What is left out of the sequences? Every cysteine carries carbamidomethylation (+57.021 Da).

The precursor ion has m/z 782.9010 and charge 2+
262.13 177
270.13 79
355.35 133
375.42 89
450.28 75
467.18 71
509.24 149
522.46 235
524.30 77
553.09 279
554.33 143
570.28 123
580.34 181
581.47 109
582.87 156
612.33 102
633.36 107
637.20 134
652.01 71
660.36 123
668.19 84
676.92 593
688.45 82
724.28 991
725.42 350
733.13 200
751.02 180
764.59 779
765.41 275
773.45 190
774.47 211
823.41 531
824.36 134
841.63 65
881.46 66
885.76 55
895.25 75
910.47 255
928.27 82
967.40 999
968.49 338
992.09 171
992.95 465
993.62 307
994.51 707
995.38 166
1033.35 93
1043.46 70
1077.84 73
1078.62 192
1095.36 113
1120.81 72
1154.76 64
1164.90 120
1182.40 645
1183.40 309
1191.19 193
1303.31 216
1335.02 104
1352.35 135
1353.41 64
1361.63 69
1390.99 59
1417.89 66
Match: VLGLSQGSVSDM(ox)LSR (99%)
PTMs: oxidation on M12
Monoisotopic mass: 1563.7927 Da
Order not fixed by the main ion series: V1-L2, G7-S8, S14-R15
Ion assignments:
262.13 177 y2+
270.13 79 b3+
355.35 133 a4+
375.42 89 y3+
450.28 75 none
467.18 71 none
509.24 149 none
522.46 235 y4+
524.30 77 none
553.09 279 none
554.33 143 none
570.28 123 a6+
580.34 181 b6-H2O+
581.47 109 none
582.87 156 y11-H2O++
612.33 102 none
633.36 107 none
637.20 134 y5+
652.01 71 none
660.36 123 none
668.19 84 none
676.92 593 y13++
688.45 82 none
724.28 991 y6+
725.42 350 y6+ 13C
733.13 200 none
751.02 180 none
764.59 779 none
765.41 275 none
773.45 190 none
774.47 211 none
823.41 531 y7+
824.36 134 y7+ 13C
841.63 65 b9+
881.46 66 none
885.76 55 none
895.25 75 none
910.47 255 y8+ or b10-H2O+
928.27 82 b10+
967.40 999 y9+
968.49 338 y9+ 13C
992.09 171 none
992.95 465 none
993.62 307 none
994.51 707 none
995.38 166 none
1033.35 93 none
1043.46 70 b11+
1077.84 73 none
1078.62 192 none
1095.36 113 y10+
1120.81 72 none
1154.76 64 none
1164.90 120 none
1182.40 645 y11+
1183.40 309 y11+ 13C
1191.19 193 none
1303.31 216 none
1335.02 104 none
1352.35 135 none
1353.41 64 none
1361.63 69 none
1390.99 59 none
1417.89 66 none

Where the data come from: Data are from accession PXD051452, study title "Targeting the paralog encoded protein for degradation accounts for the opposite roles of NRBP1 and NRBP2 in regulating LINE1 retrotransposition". Source organism: Homo sapiens. Sample details: strain: MCF-7; material: cells; extract: immunoprecipitate, in-gel trypsin digest. The peptides result from digestion with trypsin. Fragment tolerance: 0.5 m/z.